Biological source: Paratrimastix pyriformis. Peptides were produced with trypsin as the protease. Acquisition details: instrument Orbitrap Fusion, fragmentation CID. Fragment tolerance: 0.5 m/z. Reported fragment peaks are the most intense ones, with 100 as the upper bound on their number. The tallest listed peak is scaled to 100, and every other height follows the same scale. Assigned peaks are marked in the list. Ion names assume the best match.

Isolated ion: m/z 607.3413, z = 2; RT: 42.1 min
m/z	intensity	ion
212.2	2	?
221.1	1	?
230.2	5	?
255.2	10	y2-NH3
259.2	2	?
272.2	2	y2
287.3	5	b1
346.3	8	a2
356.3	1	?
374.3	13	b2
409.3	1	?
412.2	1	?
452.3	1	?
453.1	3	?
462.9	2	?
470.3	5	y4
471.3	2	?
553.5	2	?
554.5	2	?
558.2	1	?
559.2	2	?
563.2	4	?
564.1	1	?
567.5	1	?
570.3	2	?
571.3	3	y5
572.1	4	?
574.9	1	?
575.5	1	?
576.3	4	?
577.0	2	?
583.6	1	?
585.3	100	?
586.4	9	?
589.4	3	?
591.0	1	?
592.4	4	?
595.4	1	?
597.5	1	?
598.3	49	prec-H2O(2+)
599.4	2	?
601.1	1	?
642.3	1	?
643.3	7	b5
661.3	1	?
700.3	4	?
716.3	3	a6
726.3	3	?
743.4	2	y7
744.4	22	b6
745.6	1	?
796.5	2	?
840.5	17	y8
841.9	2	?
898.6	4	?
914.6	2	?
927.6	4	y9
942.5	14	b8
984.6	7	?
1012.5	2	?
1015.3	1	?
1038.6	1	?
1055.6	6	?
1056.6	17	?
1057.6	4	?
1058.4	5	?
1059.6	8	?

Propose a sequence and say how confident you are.
[+229.1629]-GSPTATPTPR
How sure: near certain

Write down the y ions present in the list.
y2, y4, y5, y7, y8 and y9.

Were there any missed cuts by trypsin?
The peptide contains none.